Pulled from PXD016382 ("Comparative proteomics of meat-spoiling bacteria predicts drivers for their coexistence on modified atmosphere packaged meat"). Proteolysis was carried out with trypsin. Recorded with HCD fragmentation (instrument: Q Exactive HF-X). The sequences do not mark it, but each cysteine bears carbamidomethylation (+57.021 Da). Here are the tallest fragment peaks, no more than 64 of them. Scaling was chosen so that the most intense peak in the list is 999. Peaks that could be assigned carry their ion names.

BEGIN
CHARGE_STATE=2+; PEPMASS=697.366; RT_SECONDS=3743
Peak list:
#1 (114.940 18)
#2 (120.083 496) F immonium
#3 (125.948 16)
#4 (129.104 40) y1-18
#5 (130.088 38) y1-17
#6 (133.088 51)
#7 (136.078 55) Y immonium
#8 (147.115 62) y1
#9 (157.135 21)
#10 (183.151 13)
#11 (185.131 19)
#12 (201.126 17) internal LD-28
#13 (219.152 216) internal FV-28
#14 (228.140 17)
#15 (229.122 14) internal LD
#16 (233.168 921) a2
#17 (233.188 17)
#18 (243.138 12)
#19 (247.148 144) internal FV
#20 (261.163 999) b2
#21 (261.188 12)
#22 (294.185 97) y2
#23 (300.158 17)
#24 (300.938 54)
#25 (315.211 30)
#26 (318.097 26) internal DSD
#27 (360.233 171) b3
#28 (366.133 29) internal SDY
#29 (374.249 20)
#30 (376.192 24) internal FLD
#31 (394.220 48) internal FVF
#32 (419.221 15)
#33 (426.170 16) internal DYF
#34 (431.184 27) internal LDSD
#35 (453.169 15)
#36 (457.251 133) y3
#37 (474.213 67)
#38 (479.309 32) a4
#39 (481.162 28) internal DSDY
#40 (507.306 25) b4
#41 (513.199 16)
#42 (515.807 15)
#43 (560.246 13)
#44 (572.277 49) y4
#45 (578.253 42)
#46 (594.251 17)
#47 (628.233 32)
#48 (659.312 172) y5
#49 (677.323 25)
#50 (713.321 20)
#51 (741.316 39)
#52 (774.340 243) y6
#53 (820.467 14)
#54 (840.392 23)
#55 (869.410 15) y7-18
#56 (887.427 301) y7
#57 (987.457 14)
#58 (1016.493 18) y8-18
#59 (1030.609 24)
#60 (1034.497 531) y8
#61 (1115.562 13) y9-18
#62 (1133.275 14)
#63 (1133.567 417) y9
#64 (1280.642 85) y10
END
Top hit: IFVFLDSDYFK
P(correct): 0.99
Modifications: none
Calculated monoisotopic mass: 1392.6966 Da
Backbone bonds with an ion: 10 of 10
Neutral mass: 1392.717 Da